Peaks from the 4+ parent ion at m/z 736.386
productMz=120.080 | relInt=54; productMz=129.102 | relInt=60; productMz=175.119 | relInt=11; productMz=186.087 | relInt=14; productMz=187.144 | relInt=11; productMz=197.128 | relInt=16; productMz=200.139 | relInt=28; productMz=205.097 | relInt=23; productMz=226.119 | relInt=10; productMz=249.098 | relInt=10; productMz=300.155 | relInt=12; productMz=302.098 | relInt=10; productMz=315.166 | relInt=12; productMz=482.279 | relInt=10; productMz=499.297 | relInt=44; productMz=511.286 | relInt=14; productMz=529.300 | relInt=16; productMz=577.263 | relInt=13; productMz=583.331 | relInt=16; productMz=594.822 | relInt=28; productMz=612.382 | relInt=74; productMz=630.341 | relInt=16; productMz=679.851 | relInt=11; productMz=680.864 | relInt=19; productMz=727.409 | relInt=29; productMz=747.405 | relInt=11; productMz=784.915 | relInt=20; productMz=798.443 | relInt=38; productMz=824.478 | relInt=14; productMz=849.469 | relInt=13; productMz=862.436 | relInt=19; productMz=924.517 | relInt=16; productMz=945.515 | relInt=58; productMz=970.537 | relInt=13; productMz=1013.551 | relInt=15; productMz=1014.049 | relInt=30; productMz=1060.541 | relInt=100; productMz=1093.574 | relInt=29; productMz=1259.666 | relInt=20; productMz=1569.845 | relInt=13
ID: FGEDALANVSIEKPIHQGPDAAVTGHIR (90%)
Calculated monoisotopic mass: 2941.5046 Da | Observed mass: 2941.515 Da
Annotation:
immonium F	120.080
y1	175.119
b2	205.097
internal-DAL	300.155
internal-GED	302.098
y4	482.279
y5	583.331
y13++	679.851
y15++	784.915
y8	824.478
y19++	1013.551
y19++ isotope	1014.049
y11	1093.574

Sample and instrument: The sample under study is from Homo sapiens. A draft map of the human proteome built by deep proteomic profiling of 30 histologically normal human samples: 17 adult tissues, 7 fetal tissues and 6 purified primary blood cell types. Each sample was fractionated at protein level (SDS-PAGE gel) or peptide level (basic reversed-phase), and each fraction was analysed by high-resolution LC-MS/MS on two Orbitrap instruments. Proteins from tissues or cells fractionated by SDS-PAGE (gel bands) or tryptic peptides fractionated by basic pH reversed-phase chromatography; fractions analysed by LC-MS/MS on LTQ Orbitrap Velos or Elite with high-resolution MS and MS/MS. Frag. method: HCD.